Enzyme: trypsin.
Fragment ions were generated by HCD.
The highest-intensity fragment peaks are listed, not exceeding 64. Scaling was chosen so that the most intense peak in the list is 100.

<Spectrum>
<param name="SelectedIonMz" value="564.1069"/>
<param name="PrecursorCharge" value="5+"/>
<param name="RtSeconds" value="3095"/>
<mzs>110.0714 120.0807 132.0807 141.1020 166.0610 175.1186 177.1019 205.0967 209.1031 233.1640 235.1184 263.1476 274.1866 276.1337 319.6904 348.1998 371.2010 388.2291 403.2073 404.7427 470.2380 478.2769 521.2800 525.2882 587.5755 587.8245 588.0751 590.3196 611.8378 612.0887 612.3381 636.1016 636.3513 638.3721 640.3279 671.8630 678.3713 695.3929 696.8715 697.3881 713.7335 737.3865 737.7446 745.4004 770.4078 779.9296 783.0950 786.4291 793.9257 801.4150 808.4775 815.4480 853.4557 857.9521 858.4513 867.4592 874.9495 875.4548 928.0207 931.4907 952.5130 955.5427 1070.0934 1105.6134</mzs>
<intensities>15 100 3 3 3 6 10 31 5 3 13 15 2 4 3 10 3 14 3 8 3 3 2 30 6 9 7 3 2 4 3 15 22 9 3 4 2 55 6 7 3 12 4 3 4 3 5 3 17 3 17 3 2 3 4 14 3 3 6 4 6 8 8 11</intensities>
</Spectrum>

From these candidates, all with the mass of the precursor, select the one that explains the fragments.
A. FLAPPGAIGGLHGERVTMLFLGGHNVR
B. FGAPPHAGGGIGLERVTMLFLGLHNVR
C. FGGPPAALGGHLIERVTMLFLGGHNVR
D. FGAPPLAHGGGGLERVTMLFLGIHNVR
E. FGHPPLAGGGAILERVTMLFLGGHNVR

Answer B: FGAPPHAGGGIGLERVTMLFLGLHNVR. Counting the matched b and y ions gives 6 for A, 24 for B, 7 for C, 22 for D and 7 for E.

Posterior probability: 99%
Annotated peaks: 120.0807 -> imm F; 695.3929 -> y6; 205.0967 -> b2; 525.2882 -> y4; 808.4775 -> y7; 263.1476 -> y4 2+; 110.0714 -> imm H; 388.2291 -> y3; 235.1184 -> internal PH; 1105.6134 -> y21 2+; 177.1019 -> a2; 348.1998 -> y6 2+; 638.3721 -> y5; 404.7427 -> y7 2+; 1070.0934 -> y20 2+; 955.5427 -> y8; 928.0207 -> y16 2+; 175.1186 -> y1; 209.1031 -> internal HA; 783.0950 -> y22 3+; 931.4907 -> b19 2+; 276.1337 -> b3; 319.6904 -> y5 2+; 403.2073 -> internal APPH; 875.4548 -> b18 2+ M+1; 713.7335 -> y20 3+; 815.4480 -> y23 3+; 371.2010 -> y3-NH3; 470.2380 -> b5; 478.2769 -> y8 2+; 874.9495 -> b18 2+; 274.1866 -> y2; 678.3713 -> y6-NH3